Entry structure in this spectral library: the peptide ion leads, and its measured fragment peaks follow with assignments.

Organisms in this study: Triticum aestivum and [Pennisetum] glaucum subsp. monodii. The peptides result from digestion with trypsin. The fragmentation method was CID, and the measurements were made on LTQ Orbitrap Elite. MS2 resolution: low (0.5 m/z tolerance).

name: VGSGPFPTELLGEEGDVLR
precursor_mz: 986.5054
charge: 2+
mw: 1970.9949
mz_array: [387.1,509.5,527.1,545.4,554.6,559.5,574.6,675.2,688.4,689.3,711.2,714.7,776.3,799.7,812.5,817.6,836.5,837.5,854.7,855.8,865.0,865.7,866.4,871.6,874.6,875.7,876.8,899.6,905.1,908.7,910.8,915.8,938.6,943.6,944.7,951.5,953.4,954.8,956.3,957.0,988.9,1027.6,1052.7,1057.4,1062.7,1080.5,1098.9,1100.7,1101.7,1123.0,1132.8,1217.1,1218.6,1229.8,1230.7,1275.2,1330.8,1409.8,1413.8,1427.8,1428.7,1429.8,1586.9,1671.9]
intensity_array: [113,67,187,73,124,200,140,67,204,147,92,291,64,134,62,224,156,161,71,228,151,255,77,63,992,288,62,112,75,91,108,119,69,250,162,101,81,105,73,102,71,68,67,72,77,101,76,398,168,91,65,78,79,103,71,64,119,74,119,1000,602,67,73,78]
assignment: [null,null,null,"b6",null,"y5",null,null,"y6",null,null,"y13++",null,null,null,"y7","y15++",null,null,null,"y16++",null,null,null,"y8","y8 isotope",null,"y17-H2O++",null,"y17++",null,null,null,null,null,null,null,null,null,null,null,null,null,null,null,null,null,"y10","y10 isotope",null,null,null,null,"y11","y11 isotope",null,"y12","y13-H2O","b14","y13","y13 isotope",null,null,"y15"]
How sure: near certain

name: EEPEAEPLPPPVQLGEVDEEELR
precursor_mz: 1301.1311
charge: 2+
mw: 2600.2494
mz_array: [427.3,428.3,609.6,624.4,675.4,676.3,710.7,754.6,790.5,805.7,849.5,854.2,855.4,877.5,879.6,889.6,895.5,896.5,959.4,1024.2,1028.9,1075.3,1076.6,1089.5,1171.9,1172.6,1188.7,1189.7,1196.0,1237.6,1239.0,1248.2,1258.9,1270.2,1271.1,1316.6,1317.7,1387.9,1413.2,1439.1,1468.3,1504.7,1512.8,1513.7,1514.5,1516.9,1592.1,1601.3,1609.8,1610.5,1658.0,1689.9,1706.8,1707.8,1708.7,1709.7,1730.2,1771.1,1798.8,1834.0,1917.0,1917.9,1919.1,1927.0]
intensity_array: [38,43,35,72,73,36,31,48,111,40,41,675,55,64,43,39,115,50,106,39,37,115,70,28,120,273,50,46,39,31,46,35,103,57,78,118,27,27,27,58,48,29,74,53,37,37,48,33,127,40,28,82,1000,713,174,34,28,29,27,27,223,363,94,27]
assignment: [null,null,null,null,"y5","y5 isotope",null,null,"y6",null,null,"y15++",null,"b8-H2O",null,null,"b8","b8 isotope","y17++",null,null,"y9",null,"b10","y21++",null,"y10","y10 isotope",null,null,null,null,null,null,null,"y11","y11 isotope",null,null,null,null,null,"y13","y13 isotope",null,null,null,null,"y14",null,null,"y15-NH3","y15","y15 isotope",null,null,null,null,null,null,"y17",null,null,"b18"]
How sure: near certain